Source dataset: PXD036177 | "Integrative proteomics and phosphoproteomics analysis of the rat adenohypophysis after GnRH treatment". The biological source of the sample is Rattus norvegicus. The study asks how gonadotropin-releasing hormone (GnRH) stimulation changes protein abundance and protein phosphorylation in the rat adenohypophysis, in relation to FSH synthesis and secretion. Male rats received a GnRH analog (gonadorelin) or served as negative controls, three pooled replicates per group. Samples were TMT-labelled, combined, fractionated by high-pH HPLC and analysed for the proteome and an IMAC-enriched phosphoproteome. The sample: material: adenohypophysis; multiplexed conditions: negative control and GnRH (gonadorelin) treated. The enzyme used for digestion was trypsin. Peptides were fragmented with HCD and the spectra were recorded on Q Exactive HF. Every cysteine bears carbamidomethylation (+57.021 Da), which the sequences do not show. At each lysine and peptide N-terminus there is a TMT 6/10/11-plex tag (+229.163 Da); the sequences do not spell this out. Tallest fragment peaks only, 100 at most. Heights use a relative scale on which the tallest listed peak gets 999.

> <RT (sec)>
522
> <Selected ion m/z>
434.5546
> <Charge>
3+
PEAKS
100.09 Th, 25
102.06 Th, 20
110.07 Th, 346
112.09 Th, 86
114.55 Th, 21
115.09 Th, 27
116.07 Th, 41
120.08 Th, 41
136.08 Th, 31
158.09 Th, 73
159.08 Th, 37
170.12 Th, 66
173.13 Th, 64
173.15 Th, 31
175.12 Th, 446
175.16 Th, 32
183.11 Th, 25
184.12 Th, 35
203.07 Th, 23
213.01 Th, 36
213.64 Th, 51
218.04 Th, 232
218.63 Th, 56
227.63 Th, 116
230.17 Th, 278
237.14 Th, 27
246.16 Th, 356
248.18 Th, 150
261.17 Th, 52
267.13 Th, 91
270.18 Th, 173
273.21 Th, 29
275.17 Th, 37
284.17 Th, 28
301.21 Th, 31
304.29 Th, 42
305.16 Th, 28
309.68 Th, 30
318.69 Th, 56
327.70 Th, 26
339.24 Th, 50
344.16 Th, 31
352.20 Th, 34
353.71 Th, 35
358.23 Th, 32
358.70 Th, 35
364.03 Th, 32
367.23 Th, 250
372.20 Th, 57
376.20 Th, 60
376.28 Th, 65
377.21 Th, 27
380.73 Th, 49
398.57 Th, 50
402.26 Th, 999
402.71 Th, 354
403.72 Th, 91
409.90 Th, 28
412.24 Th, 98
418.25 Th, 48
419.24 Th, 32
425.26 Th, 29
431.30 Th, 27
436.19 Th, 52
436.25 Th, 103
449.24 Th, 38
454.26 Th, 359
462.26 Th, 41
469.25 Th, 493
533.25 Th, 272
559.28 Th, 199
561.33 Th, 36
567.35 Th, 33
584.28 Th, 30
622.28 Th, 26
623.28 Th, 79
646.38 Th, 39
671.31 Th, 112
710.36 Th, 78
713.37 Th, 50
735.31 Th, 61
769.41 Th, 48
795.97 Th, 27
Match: HSLSDPNM[Oxidation]R (confidence 0.99)
PTMs: oxidation on M8 | Theoretical neutral mass: 1300.6397 Da | Precursor mass error: +1.8 ppm | Matched intensity: 45% | Measured neutral mass: 1300.642 Da
Peaks accounted for:
469.25: y4-CH4SO
175.12: y1
454.26: b2
110.07: imm. H
230.17: cleaved tag
533.25: y4
367.23: b1
227.63: b2++
671.31: y6-CH4SO
436.25: b2-H2O
267.13: y4++
112.09: imm. R-NH3
158.09: y1-NH3
735.31: y6
376.20: b5-H2O++
372.20: y3-CH4SO
318.69: b4-H2O++
218.63: b2-H2O++
436.19: y3
339.24: a1
769.41: b5
275.17: b3-H2O++
184.12: b1++
567.35: b3
284.17: b3++
327.70: b4++